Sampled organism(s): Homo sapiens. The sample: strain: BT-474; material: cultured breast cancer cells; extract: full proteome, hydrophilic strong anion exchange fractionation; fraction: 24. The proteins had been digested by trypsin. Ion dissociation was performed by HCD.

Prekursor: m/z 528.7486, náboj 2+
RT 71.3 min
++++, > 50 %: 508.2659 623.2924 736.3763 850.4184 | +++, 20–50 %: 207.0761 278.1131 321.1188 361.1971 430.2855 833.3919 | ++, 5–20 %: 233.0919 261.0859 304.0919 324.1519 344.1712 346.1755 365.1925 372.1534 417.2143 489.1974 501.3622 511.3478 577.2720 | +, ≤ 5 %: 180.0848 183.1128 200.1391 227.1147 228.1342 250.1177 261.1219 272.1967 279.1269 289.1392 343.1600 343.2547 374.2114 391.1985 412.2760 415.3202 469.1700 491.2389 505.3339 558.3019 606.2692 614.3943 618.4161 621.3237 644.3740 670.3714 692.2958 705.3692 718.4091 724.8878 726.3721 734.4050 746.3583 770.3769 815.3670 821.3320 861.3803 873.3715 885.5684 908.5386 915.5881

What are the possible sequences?
(+43.01)-YNLDFWR (confident)

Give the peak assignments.
623.2924 y4; 508.2659 y3; 850.4184 y6; 736.3763 y5; 207.0761 b1; 833.3919 y6-NH3; 321.1188 b2; 361.1971 y2; 344.1712 y2-NH3; 304.0919 b2-NH3; 491.2389 y3-NH3; 228.1342 int NL; 200.1391 int NL-CO; 606.2692 y4-NH3; 343.1600 int NLD

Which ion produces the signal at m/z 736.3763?
m/z 736.3763 is labelled y5, which refers to the last 5 residues (LDFWR), charge 1+.

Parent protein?
GDP-L-fucose synthase (GFUS, Q13630), residues 82 to 88.

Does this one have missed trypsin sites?
No site was missed.